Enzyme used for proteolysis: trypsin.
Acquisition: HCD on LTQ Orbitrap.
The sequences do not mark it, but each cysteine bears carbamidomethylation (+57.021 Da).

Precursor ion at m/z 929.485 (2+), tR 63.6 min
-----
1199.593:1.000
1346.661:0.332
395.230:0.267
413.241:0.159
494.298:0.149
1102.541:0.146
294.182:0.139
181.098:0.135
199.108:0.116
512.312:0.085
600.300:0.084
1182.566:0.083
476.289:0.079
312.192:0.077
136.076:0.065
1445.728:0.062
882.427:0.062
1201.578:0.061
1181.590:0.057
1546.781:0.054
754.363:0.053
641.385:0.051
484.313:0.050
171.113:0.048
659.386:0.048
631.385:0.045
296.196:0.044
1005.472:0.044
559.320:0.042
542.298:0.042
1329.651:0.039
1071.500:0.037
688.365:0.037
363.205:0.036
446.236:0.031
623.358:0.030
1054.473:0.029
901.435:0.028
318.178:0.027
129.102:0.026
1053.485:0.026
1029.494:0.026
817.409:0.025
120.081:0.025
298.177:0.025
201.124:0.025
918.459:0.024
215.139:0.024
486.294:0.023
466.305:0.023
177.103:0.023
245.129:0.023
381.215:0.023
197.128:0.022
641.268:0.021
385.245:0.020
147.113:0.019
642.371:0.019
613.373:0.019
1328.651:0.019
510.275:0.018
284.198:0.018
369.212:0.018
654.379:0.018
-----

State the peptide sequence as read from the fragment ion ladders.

Precursor at m/z 929.485 and 2+, hence neutral mass 1856.955 Da.

y-ion series, C-terminus onward, starting at 19.018 (water plus a proton):
y1 147.113: +128.095 = K
y3 318.178: +171.065 = maybe G + N; order not shown
y4 446.236: +128.058 = Q
y5 559.320: +113.084 = L/I
y6 688.365: +129.045 = E
y7 817.409: +129.044 = E
y8 918.459: +101.050 = T
y10 1102.541: +184.082 = maybe P + S; order not shown
y11 1199.593: +97.052 = P
y12 1346.661: +147.068 = F
y13 1445.728: +99.067 = V
y14 1546.781: +101.053 = T
Intact peptide (MH+) less the final y ion: 311.18 = a gap, left open

b ions, from the N-terminus, starting at a proton (1.007):
b2 199.108: +198.101 = maybe P + T; order not shown
b3 312.192: +113.084 = L/I
b4 413.241: +101.049 = T
b5 512.312: +99.071 = V

That gives [gap 198.101]LTVFP[gap 184.082]TEELQ[gap 171.065]K; these steps do not settle the rest. Leu and Ile weigh the same, so both are written L.

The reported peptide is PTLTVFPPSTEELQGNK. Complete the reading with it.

198.101 = PT (calculated 198.100)
184.082 = PS (calculated 184.085)
171.065 = GN (calculated 171.064)
Total: 1856.952 Da calculated, 1856.955 Da from the precursor.

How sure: high, 99%
Fragment assignments:
imm(F): 120.081
y1-H2O: 129.102
y1: 147.113
a2: 171.113
b2-H2O: 181.098
internal TL-H2O: 197.128
b2: 199.108
internal TV: 201.124
internal TL: 215.139
internal FP: 245.129
a3: 284.198
b3-H2O: 294.182
b3: 312.192
y3: 318.178
a4: 385.245
b4-H2O: 395.230
b4: 413.241
y4: 446.236
a5: 484.313
b5-H2O: 494.298
b5: 512.312
y5-NH3: 542.298
y5: 559.320
y11 2+: 600.300
y6: 688.365
y7: 817.409
y8-NH3: 901.435
y8: 918.459
y10: 1102.541
y11-H2O: 1181.590
y11-NH3: 1182.566
y11: 1199.593
y12-H2O: 1328.651
y12: 1346.661
y13: 1445.728
y14: 1546.781